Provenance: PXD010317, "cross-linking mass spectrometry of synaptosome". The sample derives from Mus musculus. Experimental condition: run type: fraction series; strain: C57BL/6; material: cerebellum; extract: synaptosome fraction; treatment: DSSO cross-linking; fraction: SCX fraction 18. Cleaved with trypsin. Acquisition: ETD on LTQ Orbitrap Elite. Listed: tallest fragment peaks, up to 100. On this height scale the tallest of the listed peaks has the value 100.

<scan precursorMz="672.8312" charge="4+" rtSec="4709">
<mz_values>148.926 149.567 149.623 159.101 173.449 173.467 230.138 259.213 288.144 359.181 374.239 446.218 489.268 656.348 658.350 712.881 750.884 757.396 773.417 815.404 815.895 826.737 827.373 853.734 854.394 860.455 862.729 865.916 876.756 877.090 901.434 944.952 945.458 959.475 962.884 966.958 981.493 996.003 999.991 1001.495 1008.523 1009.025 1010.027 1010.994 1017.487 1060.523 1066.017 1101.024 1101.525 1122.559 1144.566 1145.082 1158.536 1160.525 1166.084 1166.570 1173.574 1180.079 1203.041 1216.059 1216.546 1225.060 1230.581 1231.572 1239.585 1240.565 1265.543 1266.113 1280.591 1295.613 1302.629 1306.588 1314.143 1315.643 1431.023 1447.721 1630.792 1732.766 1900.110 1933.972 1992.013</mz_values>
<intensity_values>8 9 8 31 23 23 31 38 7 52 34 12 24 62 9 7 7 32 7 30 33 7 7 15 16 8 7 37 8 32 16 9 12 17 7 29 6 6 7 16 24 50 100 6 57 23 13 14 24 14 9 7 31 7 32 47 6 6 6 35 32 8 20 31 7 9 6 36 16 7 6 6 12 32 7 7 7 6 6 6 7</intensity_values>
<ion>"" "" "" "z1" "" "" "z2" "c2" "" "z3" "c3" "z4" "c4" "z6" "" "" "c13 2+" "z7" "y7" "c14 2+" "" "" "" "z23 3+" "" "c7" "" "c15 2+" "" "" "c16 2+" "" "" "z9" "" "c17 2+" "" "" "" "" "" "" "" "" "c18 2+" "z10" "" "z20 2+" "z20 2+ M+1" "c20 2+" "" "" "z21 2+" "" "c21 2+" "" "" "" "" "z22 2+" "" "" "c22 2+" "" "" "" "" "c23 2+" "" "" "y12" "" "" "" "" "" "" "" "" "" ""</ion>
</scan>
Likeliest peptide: IKDDRTNQNDSVPETAMTLPSEAR [high]
Chemical formula: C109H182N34O43S; Monoisotopic mass: 2687.2821 Da; Share of listed intensity explained: 50%; Cleavages seen: 15 of 23; Protein: Leucine-rich repeat-containing protein 40 (Lrrc40, Q9CRC8); Residues: 369-392; Organism: Mus musculus; Residues whose order the peaks leave open: R5-N7, Q8-P13, L19-P20